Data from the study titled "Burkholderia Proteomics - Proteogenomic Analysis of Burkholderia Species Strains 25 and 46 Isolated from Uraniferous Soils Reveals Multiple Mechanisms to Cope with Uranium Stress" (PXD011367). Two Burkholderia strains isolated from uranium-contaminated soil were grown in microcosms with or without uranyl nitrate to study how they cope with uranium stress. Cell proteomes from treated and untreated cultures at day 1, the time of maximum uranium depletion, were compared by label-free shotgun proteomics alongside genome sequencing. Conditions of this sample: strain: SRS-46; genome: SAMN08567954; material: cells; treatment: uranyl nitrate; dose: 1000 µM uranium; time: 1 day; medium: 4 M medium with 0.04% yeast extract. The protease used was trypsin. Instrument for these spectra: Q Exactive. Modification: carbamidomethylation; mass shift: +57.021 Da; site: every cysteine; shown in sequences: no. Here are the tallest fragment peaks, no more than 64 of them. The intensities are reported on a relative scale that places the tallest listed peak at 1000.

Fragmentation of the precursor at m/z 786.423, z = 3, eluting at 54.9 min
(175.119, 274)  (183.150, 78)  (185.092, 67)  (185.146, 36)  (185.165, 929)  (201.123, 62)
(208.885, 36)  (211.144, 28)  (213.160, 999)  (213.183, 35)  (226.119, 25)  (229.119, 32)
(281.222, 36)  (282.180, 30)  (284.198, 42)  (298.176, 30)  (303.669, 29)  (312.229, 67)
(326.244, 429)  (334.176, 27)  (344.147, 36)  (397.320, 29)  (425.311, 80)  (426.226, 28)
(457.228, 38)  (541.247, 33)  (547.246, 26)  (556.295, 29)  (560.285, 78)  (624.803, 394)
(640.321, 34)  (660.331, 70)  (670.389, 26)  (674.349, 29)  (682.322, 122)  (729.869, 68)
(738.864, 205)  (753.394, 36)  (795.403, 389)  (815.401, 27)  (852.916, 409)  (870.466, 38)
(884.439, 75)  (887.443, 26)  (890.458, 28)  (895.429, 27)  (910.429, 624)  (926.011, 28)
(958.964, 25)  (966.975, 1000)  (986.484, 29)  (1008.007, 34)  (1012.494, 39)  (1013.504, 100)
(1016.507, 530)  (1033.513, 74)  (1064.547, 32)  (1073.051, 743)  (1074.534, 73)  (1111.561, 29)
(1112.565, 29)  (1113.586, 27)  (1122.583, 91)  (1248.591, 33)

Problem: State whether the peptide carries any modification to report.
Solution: Negative.

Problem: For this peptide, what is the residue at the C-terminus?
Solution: Arginine (R)

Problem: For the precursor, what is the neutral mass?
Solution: 2356.247 Da. Working: subtract the proton mass 1.00728 from the m/z, then multiply by 3.

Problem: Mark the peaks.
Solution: 175.12 y1; 560.29 y10^2; 1248.59 y11; 624.80 y11^2; 682.32 y12^2; 738.86 y13^2; 795.40 y14^2; 852.92 y15^2; 910.43 y16^2; 966.98 y17^2; 1016.51 y18^2; 1073.05 y19^2; 1122.58 y20^2; 213.16 b2; 326.24 b3; 425.31 b4; 1064.55 y19-NH3^2; 1113.59 y20-H2O^2; 185.17 a2; 397.32 a4; 201.12 LD-CO internal; 229.12 LD internal; 312.23 VLV internal; 344.15 LDD internal; 457.23 LDDI internal

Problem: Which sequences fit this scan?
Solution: IVLVLDDILDEGETMAAIRDR
Estimated confidence: secure, 99%

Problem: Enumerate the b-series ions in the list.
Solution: b2, b3 and b4.

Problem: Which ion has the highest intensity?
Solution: Peak m/z 966.975 -> y17^2: the last 17 residues (LDDILDEGETMAAIRDR), charge 2+.